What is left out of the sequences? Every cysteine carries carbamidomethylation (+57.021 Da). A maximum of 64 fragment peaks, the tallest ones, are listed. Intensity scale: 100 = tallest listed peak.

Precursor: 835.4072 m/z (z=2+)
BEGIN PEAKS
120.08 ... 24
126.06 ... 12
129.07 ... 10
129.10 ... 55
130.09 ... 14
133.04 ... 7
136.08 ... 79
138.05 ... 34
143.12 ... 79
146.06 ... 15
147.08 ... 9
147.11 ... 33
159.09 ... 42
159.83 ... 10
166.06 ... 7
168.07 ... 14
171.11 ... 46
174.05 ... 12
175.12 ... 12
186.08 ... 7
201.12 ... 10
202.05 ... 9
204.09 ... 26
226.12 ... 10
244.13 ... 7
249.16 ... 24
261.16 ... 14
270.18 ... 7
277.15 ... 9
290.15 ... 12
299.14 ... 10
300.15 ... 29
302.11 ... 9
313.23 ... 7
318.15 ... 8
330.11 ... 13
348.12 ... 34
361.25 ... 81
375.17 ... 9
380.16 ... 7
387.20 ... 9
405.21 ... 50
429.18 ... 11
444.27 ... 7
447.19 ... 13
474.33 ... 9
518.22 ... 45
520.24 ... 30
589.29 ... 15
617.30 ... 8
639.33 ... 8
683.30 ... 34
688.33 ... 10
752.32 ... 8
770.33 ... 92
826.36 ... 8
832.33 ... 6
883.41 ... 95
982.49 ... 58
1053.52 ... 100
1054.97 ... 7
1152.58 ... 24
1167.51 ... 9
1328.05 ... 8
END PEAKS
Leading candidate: GLEW[Dioxidation]VAVISYDGSNK - fairly confident
Modifications: dioxidation on W4
Monoisotopic mass: 1668.7995 Da
Precursor mass error: +0.2 ppm
Backbone bonds with an ion: 12 of 14
Residues whose order the peaks leave open: G1-L2, G12-S13
Peak annotations: 147.11 = y1+, 261.16 = y2+, 405.21 = y4+, 520.24 = y5+, 683.30 = y6+, 770.33 = y7+, 883.41 = y8+, 982.49 = y9+, 1053.52 = y10+, 1152.58 = y11+, 171.11 = b2+, 300.15 = b3+, 518.22 = b4+, 617.30 = b5+, 688.33 = b6+, 129.10 = y1-H2O+, 130.09 = y1-NH3+, 244.13 = y2-NH3+, 387.20 = y4-H2O+, 752.32 = y7-H2O+, 143.12 = a2+, 201.12 = IS internal, 270.18 = VAV internal, 290.15 = W[Dioxidation]V-CO internal, 318.15 = W[Dioxidation]V internal, 330.11 = EW[Dioxidation]-H2O internal, 348.12 = EW[Dioxidation] internal, 429.18 = EW[Dioxidation]V-H2O internal, 447.19 = EW[Dioxidation]V internal, 136.08 = imm Y, 159.09 = imm W

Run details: Material from Homo sapiens was analysed. Sample conditions: material: cerebrospinal fluid. enzyme=trypsin. MS used: Q Exactive. The software merged each recognised isotope cluster into one peak at charge 1.